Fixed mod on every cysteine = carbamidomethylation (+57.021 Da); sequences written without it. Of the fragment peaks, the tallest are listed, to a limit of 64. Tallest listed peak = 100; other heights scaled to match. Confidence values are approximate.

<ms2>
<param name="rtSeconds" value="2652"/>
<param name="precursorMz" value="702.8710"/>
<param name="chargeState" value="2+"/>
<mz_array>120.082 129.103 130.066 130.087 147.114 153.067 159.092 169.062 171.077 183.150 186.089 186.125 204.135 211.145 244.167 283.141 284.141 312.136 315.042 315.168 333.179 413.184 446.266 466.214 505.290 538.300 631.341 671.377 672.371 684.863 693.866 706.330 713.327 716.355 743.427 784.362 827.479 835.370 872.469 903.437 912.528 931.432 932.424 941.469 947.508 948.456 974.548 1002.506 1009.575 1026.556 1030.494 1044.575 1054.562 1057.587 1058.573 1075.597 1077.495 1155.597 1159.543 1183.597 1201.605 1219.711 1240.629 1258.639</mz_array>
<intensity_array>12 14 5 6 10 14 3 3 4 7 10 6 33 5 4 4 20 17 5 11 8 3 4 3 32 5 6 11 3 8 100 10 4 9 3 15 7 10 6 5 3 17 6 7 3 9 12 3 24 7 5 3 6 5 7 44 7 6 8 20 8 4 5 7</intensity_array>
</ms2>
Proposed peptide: [+42.0106]-TWTFRPQLEGK, probability 0.99
Modifications: acetylation on the N-terminus; Chemical formula: C65H97N17O18; Precursor mass error: +5.5 ppm; Intensity explained: 58%; Bonds covered: 9 of 10; From protein: Nucleoplasmin-2 (NPM2, Q86SE8); Protein positions: 29-39; Measured neutral mass: 1403.727 Da; Order taken from the database: P6-Q7
Annotated peaks: Imm-F 120.082, y(1)-18 129.103, y(1)-17 130.087, y(1) 147.114, Imm-W 159.092, y(2)-18 186.125, y(2) 204.135, b(2)-18 312.136, y(3)-18 315.168, y(3) 333.179, b(3)-18 413.184, y(4) 446.266, y(9)(2+) 538.300, y(10)(2+) 631.341, y(6) 671.377, precursor-18(2+) 693.866, b(5)-18 716.355, y(7) 827.479, b(7)-18 941.469, y(8) 974.548, b(8)-18 1054.562, y(9)-18 1057.587, y(9)-17 1058.573, y(9) 1075.597, b(9)-18 1183.597, b(9) 1201.605, b(10)-18 1240.629, b(10) 1258.639

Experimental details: Taxonomy: Homo sapiens. Cleaved with trypsin. Tandem mass spectra were obtained by HCD.